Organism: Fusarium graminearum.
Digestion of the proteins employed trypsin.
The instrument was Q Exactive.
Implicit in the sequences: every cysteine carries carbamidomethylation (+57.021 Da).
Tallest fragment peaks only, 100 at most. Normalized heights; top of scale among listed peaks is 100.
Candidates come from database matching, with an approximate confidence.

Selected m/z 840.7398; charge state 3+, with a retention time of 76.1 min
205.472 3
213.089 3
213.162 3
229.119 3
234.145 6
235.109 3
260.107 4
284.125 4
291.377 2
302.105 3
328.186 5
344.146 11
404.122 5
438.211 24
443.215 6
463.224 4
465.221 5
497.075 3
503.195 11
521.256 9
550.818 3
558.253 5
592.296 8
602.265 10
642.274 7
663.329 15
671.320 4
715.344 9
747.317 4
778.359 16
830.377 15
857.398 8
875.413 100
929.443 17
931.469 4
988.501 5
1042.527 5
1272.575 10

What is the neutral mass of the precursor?
2519.198 Da, found by subtracting 1.00728 from the m/z and multiplying the difference by 3.

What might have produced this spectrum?
VCQDVLDVLDDFLIPN[Deamidated]AATGESK (prob. 0.90)

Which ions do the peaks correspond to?
213.089  internal PN[Deamidated]
213.162  internal VL
229.119  internal LD
234.145  y2
260.107  b2
284.125  internal PN[Deamidated]A
328.186  internal DVL
344.146  internal LDD
404.122  internal CQD
438.211  y9^2
443.215  internal DVLD
503.195  b4
521.256  y5
592.296  y6
602.265  b5
663.329  y7
715.344  b6
778.359  y8
830.377  b7
857.398  y9-H2O
875.413  y9
929.443  b8
988.501  y10
1042.527  b9
1272.575  b11

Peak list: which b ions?
b2, b4, b5, b6, b7, b8, b9 and b11.

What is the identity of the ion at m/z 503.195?
At m/z 503.195 the ion is b4, which denotes the first 4 residues (VCQD), charge 1+.

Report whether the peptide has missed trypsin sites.
Count: 0.